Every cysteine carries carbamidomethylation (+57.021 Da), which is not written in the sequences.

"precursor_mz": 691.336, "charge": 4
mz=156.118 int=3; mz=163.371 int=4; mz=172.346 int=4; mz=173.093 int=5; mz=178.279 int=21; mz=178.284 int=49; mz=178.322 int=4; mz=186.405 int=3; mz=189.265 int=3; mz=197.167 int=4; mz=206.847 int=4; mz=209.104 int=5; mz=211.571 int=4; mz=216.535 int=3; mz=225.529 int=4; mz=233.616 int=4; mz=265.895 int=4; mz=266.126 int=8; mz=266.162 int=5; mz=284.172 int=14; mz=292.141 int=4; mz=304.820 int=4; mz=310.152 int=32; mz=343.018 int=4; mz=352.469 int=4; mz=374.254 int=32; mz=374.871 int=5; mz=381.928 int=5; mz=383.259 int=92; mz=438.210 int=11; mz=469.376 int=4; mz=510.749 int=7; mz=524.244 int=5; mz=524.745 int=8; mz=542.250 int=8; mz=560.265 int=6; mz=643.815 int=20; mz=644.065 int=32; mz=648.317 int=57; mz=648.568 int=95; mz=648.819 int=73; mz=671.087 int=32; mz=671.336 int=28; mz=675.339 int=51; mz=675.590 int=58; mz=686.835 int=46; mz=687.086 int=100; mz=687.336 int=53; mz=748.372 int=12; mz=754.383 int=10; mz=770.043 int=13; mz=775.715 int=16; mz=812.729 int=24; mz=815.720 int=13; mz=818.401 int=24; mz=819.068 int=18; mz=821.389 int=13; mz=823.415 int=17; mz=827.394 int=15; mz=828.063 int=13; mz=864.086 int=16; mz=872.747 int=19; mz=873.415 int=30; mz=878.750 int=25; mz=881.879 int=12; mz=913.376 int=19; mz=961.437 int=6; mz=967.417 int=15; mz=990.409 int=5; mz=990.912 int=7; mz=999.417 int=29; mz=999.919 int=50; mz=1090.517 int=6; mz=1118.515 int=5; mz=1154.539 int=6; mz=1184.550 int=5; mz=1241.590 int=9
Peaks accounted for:
ion	m/z
y2	284.172
y6^2	383.259
y12^2	754.383
y19^3	775.715
y20^3	818.401
y21^3	864.086
y21^4	648.317
b2	173.093
b3	310.152
b4	438.210
b9^2	524.244
b10	1118.515
b17^2	999.417
b22^3	872.747
y2-18	266.162
b3-18	292.141
b17-18^2	990.409
b17-17^2	990.912
a10	1090.517
p-64^4	675.339
p-18^4	686.835
p-17^4	687.086
y21^4 13C	648.568
y21^4 13C2	648.819
p-64^4 13C	675.590
p-17^4 13C	687.336
b17^2 13C	999.919
Shortlist: {"TAHQCIQAHAHM(+15.99)SEYTDVRLIHK": "probable, 90%"}
Molecular formula: C117H184N38O36S2; Calculated monoisotopic mass: 2761.3177 Da; Explained intensity: 60%; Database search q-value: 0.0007; Neutral mass: 2761.315 Da

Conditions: Conditions of this sample: organism: Bacillus subtilis; material: purified RNA polymerase complex; genotype: RNAP from helD and rpoE (delta) deletion strain; treatment: delta and HelD added; extract: SEC-enriched crosslinked peptides; fraction: SEC fraction 8. The proteins were cleaved with trypsin. Instrument used: Orbitrap Fusion Lumos.